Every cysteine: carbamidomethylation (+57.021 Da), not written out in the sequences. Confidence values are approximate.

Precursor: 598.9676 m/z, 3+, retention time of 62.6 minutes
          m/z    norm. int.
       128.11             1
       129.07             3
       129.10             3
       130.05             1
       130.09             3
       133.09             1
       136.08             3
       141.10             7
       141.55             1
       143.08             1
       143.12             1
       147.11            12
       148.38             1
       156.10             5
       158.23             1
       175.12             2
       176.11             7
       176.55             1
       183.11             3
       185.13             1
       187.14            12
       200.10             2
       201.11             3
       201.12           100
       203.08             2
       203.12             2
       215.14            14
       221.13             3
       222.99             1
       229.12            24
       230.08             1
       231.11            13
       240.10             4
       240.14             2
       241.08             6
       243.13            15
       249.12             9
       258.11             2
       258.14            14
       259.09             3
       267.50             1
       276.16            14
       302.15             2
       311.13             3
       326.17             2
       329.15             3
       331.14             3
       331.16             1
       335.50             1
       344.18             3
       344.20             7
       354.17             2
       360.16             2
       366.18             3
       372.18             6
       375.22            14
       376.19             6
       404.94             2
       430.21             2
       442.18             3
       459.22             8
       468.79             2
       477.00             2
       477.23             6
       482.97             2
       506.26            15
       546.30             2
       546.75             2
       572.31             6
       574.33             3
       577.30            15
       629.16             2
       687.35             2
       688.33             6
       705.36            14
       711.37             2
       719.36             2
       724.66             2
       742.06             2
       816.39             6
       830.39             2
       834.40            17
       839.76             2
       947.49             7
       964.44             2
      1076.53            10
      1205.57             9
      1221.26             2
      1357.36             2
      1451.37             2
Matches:
#1 DIFTLEELEQAMVEK 99%
PTMs: none
Calculated mass: 1793.8757 Da
Matched intensity: 81%
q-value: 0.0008
Protein match: Ketoisovalerate oxidoreductase subunit VorA (VOR) (2-oxoisovalerate oxidoreductase alpha chain) (2-oxoisovalerateferredoxin reductase subunit alpha) (COPRO5265_0787, B5Y8N7)
Order taken from the database: D1-I2
Fragment assignments:
147.11 y(1)
276.16 y(2)
375.22 y(3)
506.26 y(4)
577.30 y(5)
705.36 y(6)
834.40 y(7)
947.49 y(8)
1076.53 y(9)
1205.57 y(10)
229.12 b(2)
376.19 b(3)
477.23 b(4)
719.36 b(6)
129.10 y(1)-H2O
130.09 y(1)-NH3
258.14 y(2)-H2O
687.35 y(6)-H2O
688.33 y(6)-NH3
344.18 y(6)-H2O^2+
816.39 y(7)-H2O
459.22 b(4)-H2O
572.31 b(5)-H2O
830.39 b(7)-H2O
201.12 a(2)
187.14 int. TL-CO
200.10 int. QA
203.08 int. AM
215.14 int. TL
221.13 int. FT-CO
231.11 int. FT-H2O
240.10 int. EQ-H2O
241.08 int. EE-H2O
243.13 int. LE
249.12 int. FT
258.11 int. EQ
259.09 int. EE
302.15 int. AMV
311.13 int. EQA-H2O
329.15 int. EQA
331.14 int. QAM
354.17 int. LEE-H2O
360.16 int. MVE
372.18 int. LEE
430.21 int. QAMV

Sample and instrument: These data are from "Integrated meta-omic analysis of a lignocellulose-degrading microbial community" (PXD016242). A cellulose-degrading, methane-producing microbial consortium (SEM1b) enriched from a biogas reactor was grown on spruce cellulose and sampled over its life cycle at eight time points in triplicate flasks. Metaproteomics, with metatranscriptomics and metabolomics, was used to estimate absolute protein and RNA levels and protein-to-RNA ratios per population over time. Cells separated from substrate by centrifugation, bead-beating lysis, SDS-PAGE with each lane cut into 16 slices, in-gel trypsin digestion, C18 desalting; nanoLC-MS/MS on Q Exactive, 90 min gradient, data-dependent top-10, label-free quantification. Experimental condition: organism: SEM1b microbial consortium (Ruminiclostridium thermocellum, Coprothermobacter proteolyticus, Methanothermobacter thermautotrophicus and others); material: cells from culture; medium: spruce cellulose medium; time: 13 h. Protease used: trypsin. MS instrument: Q Exactive | fragmentation: HCD.